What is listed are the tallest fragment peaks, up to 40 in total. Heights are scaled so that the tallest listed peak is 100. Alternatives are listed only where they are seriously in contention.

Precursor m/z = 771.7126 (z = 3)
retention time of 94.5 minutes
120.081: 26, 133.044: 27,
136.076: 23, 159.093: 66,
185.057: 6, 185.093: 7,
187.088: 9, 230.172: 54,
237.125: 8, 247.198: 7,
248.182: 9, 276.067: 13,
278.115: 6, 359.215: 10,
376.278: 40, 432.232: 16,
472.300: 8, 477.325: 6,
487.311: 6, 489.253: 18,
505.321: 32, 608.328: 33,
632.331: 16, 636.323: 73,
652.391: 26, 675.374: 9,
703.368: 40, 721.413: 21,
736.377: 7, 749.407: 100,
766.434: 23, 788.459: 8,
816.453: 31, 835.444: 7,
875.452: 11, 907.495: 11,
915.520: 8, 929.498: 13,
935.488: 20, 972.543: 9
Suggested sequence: [TMT6plex]-SDGFLWC[Carbamidomethyl]STTYNFEK[TMT6plex]
Chance of being right: 99%
PTMs: a TMT 6/10/11-plex tag on the N-terminus, carbamidomethylation on C7 and a TMT 6/10/11-plex tag on K15
Chemical formula: C100[13C]8H155N21[15N]2O31S
Monoisotopic mass: 2312.1189 Da
Cleavages seen: 10 of 14
Precursor neutral mass: 2312.116 Da
Stretches of unproven order: S1-D2, C7-T10
Annotation:
120.081: 26 immonium F, 133.044: 27 immonium C(cam),
136.076: 23 immonium Y, 159.093: 66 immonium W,
185.057: 6 ?, 185.093: 7 ?,
187.088: 9 ?, 230.172: 54 tag ion,
237.125: 8 ?, 247.198: 7 ?,
248.182: 9 ?, 276.067: 13 ?,
278.115: 6 int YN, 359.215: 10 ?,
376.278: 40 y1+, 432.232: 16 b2+,
472.300: 8 ?, 477.325: 6 ?,
487.311: 6 y2-H2O+, 489.253: 18 b3+,
505.321: 32 y2+, 608.328: 33 a4+,
632.331: 16 ?, 636.323: 73 b4+,
652.391: 26 y3+, 675.374: 9 ?,
703.368: 40 ?, 721.413: 21 a5+,
736.377: 7 ?, 749.407: 100 b5+,
766.434: 23 y4+, 788.459: 8 ?,
816.453: 31 ?, 835.444: 7 ?,
875.452: 11 ?, 907.495: 11 a6+,
915.520: 8 ?, 929.498: 13 y5+,
935.488: 20 b6+, 972.543: 9 ?

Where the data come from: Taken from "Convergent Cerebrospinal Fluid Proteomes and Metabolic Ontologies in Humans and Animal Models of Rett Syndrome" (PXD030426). The study covers Homo sapiens and Rattus norvegicus. Proteolysis was carried out with trypsin. Setup: Orbitrap Fusion Lumos, HCD.